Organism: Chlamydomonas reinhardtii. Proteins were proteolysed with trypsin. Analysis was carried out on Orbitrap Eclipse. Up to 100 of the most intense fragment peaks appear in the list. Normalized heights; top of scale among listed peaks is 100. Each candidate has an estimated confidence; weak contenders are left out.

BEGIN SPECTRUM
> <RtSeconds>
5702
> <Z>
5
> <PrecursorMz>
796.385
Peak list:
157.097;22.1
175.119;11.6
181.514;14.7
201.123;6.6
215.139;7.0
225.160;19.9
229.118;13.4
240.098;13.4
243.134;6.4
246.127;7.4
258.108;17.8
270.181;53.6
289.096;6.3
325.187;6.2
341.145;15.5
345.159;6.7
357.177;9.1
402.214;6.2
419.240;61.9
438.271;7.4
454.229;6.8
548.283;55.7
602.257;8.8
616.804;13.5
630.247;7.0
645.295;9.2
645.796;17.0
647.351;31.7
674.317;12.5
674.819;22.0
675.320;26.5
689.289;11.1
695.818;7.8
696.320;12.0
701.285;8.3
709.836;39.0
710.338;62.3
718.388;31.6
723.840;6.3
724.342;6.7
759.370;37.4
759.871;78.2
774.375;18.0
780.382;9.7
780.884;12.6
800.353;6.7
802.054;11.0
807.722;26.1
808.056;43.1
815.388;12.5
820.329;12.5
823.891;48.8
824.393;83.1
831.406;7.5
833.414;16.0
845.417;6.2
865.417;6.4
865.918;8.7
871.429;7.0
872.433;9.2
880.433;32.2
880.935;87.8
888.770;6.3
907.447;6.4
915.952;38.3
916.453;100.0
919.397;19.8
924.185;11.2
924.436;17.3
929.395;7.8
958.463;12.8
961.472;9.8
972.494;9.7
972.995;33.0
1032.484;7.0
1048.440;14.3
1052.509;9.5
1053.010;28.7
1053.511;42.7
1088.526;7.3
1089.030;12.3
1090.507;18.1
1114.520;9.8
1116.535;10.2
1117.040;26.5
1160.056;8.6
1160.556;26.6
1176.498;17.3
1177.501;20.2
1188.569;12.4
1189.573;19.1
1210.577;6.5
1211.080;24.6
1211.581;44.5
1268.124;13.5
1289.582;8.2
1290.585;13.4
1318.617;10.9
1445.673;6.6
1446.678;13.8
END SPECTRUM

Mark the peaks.
y1 175.119; y3 419.240; y4 548.283; y5 647.351; y6 718.388; y7 833.414; y9 961.472; y11 2+ 616.804; y12 2+ 674.317; y13 2+ 709.836; y14 2+ 759.370; y15 2+ 823.891; y16 2+ 880.433; y17 2+ 915.952; y18 2+ 972.494; y19 2+ 1052.509; y21 2+ 1116.535; y22 2+ 1160.056; y23 2+ 1210.577; b2 157.097; b3 270.181; b5 438.271; b9 871.429; b10 958.463; b12 1188.569; b14 1445.673; y3-NH3 402.214; y17-NH3 2+ 907.447; internal ADA 258.108; internal GAC[+57.0215] 289.096; internal PAGD 341.145; internal AC[+57.0215]I 345.159; internal VEQ 357.177; internal PAGDFN 602.257; y13 2+ isotope 710.338; y15 2+ isotope 824.393; y21 2+ isotope 1117.040

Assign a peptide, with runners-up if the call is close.
* GVLPAGDFNSMVEQLTSGAC[+57.0215]IALEVADRDGADAVEPFR [high, 99%]

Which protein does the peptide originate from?
Nucleoside diphosphate kinase (CHLRE_12g558700v5, A8JGW5), residues 287 to 324.

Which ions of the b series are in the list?
b2, b3, b5, b9, b10, b12 and b14.

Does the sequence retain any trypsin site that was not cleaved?
missed=1; after R28.

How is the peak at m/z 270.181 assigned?
Peak m/z 270.181 -> b3: the first 3 residues (GVL), charge 1+.